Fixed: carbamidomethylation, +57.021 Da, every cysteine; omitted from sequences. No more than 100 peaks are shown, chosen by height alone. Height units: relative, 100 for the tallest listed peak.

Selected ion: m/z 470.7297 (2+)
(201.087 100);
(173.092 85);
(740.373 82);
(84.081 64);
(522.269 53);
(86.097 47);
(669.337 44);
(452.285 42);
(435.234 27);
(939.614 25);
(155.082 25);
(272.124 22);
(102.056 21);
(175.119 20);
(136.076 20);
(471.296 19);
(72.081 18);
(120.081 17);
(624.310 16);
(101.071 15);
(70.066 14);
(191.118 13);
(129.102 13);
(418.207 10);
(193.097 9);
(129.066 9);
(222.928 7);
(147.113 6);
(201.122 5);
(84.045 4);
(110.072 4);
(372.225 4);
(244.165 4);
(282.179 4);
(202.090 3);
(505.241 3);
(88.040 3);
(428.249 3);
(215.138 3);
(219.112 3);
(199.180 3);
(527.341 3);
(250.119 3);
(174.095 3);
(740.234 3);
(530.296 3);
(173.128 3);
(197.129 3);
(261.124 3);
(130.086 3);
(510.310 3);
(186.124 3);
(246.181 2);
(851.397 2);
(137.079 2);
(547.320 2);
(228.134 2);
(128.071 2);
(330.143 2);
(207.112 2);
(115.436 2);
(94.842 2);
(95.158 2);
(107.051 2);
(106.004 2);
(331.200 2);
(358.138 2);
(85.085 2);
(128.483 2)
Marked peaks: 175.12 (y(1) +R) | 435.23 (y(3) +PY) | 522.27 (y(4) +S) | 669.34 (y(5) +F) | 740.37 (y(6) +A) | 201.09 (b(2) +AE) | 272.12 (b(3) +A) | 418.21 (y(3)-NH3) | 505.24 (y(4)-NH3) | 173.09 (a(2)) | 191.12 (int. AF-CO) | 219.11 (int. AF) | 261.12 (int. PY) | 70.07 (imm P) | 84.05 (imm E-H2O) | 102.06 (imm E) | 120.08 (imm F) | 136.08 (imm Y) | 137.08 (imm Y iso1) | 174.10 (a(2) iso1) | 202.09 (b(2) iso1)
Leading candidate: AEAFSPYR (confident)
Modified residues: none
Elemental formula: C43H61N11O13
Calculated monoisotopic mass: 939.4450 Da
Mass error: -0.2 ppm
Matched intensity: 58%
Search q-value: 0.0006
Order taken from the database: A1-E2, P6-Y7

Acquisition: Sample organism: Verticillium dahliae JR2. Mycelia grown 2 days in simulated xylem medium in light; GFP-trap pull-down; chloroform-methanol extraction; trypsin digestion with RapiGest; StageTip cleanup; LC-MS/MS on Q Exactive HF (HCD); MaxQuant/Perseus label-free analysis. Sample conditions: strain: JR2; material: mycelium; medium: simulated xylem medium; time: 2 days; extract: GFP pull-down eluate. Proteins were cut into peptides with trypsin. The instrument used was Q Exactive HF. Fragment peaks have been charge-reduced to 1+ wherever their charge could be determined.